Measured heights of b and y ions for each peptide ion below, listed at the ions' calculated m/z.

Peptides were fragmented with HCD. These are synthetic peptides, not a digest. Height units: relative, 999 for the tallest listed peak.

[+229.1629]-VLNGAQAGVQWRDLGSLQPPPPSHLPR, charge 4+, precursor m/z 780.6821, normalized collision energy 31
175.119 [10] <y1>
272.172 [20] <y2>
329.239 [20] <b1>
353.703 [10] <y6^2>
402.230 [180] <y7^2>
442.323 [10] <b2>
450.756 [180] <y8^2>
499.283 [829] <y9^2>
613.387 [40] <b4>
684.424 [70] <b5>
706.399 [70] <y6>
727.396 [10] <y19^3>
748.423 [20] <y14^2>
755.428 [30] <b12^2>
803.452 [240] <y7>
812.483 [40] <b6>
812.941 [70] <b13^2>
869.484 [60] <b14^2>
883.520 [40] <b7>
897.994 [80] <b15^2>
900.505 [310] <y8>
940.541 [50] <b8>
941.510 [350] <b16^2>
977.026 [10] <y17^2>
997.558 [579] <y9>
998.052 [320] <b17^2>
1039.610 [30] <b9>
1041.056 [10] <y18^2>
1062.082 [999] <b18^2>
1110.608 [20] <b19^2>
1119.101 [10] <y20^2>
1125.616 [20] <y10>
1154.619 [10] <y21^2>
1218.648 [10] <y22^2>

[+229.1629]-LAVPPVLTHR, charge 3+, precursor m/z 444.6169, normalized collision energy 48
175.119 [210] <y1>
312.178 [50] <y2>
343.254 [539] <b1>
413.226 [80] <y3>
414.291 [999] <b2>
513.360 [529] <b3>
526.310 [120] <y4>
625.378 [60] <y5>
722.431 [90] <y6>

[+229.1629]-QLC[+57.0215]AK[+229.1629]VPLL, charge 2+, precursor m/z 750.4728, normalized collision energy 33
245.186 [20] <y2>
342.239 [110] <y3>
358.229 [170] <b1>
441.307 [10] <y4>
471.313 [80] <b2>
530.323 [310] <b5^2>
579.857 [999] <b6^2>
628.383 [40] <b7^2>
631.344 [50] <b3>
684.926 [380] <b8^2>
702.381 [40] <b4>
798.565 [30] <y5>
869.602 [30] <y6>
1029.633 [60] <y7>
1059.639 [40] <b5>
1142.717 [60] <y8>
1158.707 [80] <b6>